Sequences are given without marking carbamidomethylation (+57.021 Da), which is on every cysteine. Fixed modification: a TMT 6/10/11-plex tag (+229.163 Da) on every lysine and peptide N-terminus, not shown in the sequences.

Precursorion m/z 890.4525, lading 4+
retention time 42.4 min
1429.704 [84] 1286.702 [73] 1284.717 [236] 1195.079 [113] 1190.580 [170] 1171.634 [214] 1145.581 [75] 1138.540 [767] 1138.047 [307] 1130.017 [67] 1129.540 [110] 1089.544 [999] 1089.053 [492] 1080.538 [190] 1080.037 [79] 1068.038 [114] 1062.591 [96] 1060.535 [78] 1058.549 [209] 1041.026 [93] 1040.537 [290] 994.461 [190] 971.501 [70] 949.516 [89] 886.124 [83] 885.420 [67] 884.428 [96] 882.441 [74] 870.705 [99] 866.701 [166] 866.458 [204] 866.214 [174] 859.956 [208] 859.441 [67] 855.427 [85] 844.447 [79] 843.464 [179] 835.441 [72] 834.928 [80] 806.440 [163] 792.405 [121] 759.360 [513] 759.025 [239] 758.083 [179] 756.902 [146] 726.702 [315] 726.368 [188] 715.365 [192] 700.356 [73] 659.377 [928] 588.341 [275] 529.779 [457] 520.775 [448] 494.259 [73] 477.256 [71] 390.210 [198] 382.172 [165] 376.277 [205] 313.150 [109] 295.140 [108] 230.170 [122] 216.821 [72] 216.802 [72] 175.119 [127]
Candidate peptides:
#1 MVQAPSQSLLPPAQDRPRS(+79.97)PVPSAFSDQSR - strong
Mods: phosphorylation on S19
Elemental formula: C147[13C]4H246N44[15N]O50PS
Matched intensity: 47%
Assignments:
1429.704 [84][?] 1286.702 [73][?] 1284.717 [236][b10] 1195.079 [113][?] 1190.580 [170][y11] 1171.634 [214][b9] 1145.581 [75][y21-H3PO4^2+] 1138.540 [767][y20^2+ M+1] 1138.047 [307][y20^2+] 1130.017 [67][?] 1129.540 [110][?] 1089.544 [999][?] 1089.053 [492][y20-H3PO4^2+] 1080.538 [190][?] 1080.037 [79][?] 1068.038 [114][?] 1062.591 [96][?] 1060.535 [78][?] 1058.549 [209][b8] 1041.026 [93][?] 1040.537 [290][b8-H2O] 994.461 [190][y9] 971.501 [70][?] 949.516 [89][?] 886.124 [83][?] 885.420 [67][?] 884.428 [96][?] 882.441 [74][?] 870.705 [99][?] 866.701 [166][?] 866.458 [204][?] 866.214 [174][?] 859.956 [208][?] 859.441 [67][?] 855.427 [85][?] 844.447 [79][?] 843.464 [179][b6] 835.441 [72][?] 834.928 [80][y15-H3PO4^2+] 806.440 [163][?] 792.405 [121][?] 759.360 [513][y20^3+ M+1] 759.025 [239][y20^3+] 758.083 [179][?] 756.902 [146][?] 726.702 [315][?] 726.368 [188][?] 715.365 [192][?] 700.356 [73][?] 659.377 [928][b4] 588.341 [275][b3] 529.779 [457][?] 520.775 [448][?] 494.259 [73][?] 477.256 [71][?] 390.210 [198][y3] 382.172 [165][?] 376.277 [205][?] 313.150 [109][int. PSQ] 295.140 [108][int. PSQ-H2O] 230.170 [122][whole tag] 216.821 [72][?] 216.802 [72][?] 175.119 [127][y1]

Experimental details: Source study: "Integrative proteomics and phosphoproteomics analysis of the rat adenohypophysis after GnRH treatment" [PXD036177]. Derived from Rattus norvegicus. Sample details: material: adenohypophysis; multiplexed conditions: negative control and GnRH (gonadorelin) treated. Proteins were digested with trypsin. Note that the data were acquired on Q Exactive HF with HCD fragmentation.